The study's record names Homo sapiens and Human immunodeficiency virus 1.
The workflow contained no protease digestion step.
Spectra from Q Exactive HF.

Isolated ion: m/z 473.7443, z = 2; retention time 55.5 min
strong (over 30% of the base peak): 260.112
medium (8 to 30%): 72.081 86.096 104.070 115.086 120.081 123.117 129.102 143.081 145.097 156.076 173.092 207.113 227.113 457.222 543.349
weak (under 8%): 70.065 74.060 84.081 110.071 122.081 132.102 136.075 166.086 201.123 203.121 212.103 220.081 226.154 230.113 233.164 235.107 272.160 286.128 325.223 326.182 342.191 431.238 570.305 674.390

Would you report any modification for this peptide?
No, nothing to report.

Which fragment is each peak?
156.076 is y1, 227.113 is y2, 326.182 is y3, 457.222 is y4, 570.305 is y5, 143.081 is b2, 230.113 is b3, 212.103 is b3-H2O, 115.086 is a2, 72.081 is imm. V, 86.096 is imm. L/I, 110.071 is imm. H, 120.081 is imm. F

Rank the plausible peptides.
AASFIMVAH
Estimated confidence: 99%
Runners-up: nothing close

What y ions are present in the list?
y1, y2, y3, y4 and y5.